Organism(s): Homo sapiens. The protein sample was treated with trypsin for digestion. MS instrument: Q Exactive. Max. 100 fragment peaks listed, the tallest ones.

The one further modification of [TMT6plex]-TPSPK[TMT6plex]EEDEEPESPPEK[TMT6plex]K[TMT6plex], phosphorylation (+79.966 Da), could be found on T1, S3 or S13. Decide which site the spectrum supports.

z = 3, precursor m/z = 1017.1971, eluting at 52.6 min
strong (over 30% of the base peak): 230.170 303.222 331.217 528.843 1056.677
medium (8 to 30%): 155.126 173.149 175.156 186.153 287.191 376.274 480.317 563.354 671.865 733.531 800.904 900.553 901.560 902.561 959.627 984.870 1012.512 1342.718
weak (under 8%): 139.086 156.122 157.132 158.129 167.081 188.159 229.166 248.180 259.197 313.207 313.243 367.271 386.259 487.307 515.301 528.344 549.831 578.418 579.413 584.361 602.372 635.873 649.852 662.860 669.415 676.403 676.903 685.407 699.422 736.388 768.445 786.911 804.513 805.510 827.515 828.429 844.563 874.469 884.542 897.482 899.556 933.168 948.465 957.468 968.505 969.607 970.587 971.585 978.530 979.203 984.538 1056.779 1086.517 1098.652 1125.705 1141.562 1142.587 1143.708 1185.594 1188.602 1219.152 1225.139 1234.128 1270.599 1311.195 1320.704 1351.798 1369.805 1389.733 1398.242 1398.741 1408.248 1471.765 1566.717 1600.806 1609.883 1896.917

Site = S13; peptide = [TMT6plex]-TPSPK[TMT6plex]EEDEEPES[Phospho]PPEK[TMT6plex]K[TMT6plex]. The ions b8++ at 671.865, b10++ at 800.904 and b8 at 1342.718 fit S13 and not S3. The signal assigned to b1 at 331.217, b8++ at 671.865 and b10++ at 800.904 is compatible with S13 and not with T1.

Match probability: 99%
Identified fragments:
230.170  intact tag
528.843  y5++
331.217  b1
1056.677  y5
303.222  a1
671.865  b8++
480.317  y4++
959.627  y4
376.274  y1
984.870  p-H3PO4+++ 13C
563.354  y6-H3PO4++
733.531  y2
800.904  b10++
1342.718  b8
515.301  b3
736.388  b9++
1125.705  y6-H3PO4
367.271  y2++
487.307  a3
828.429  internal PK[TMT6plex]EED
584.361  internal PK[TMT6plex]E
676.903  y8-H3PO4++ 13C
948.465  b13-H3PO4++
1351.798  y8-H3PO4
676.403  y8-H3PO4++
768.445  internal PSPK[TMT6plex]E
1311.195  y17-H3PO4++
1600.806  b10
984.538  p-H3PO4+++
1219.152  y15-H3PO4++
549.831  b6++
1098.652  b6
969.607  b5
1609.883  y10-H3PO4
662.860  b8-H2O++
844.563  y3-H2O
1471.765  b9
957.468  internal PK[TMT6plex]EEDE
897.482  internal PSPK[TMT6plex]EE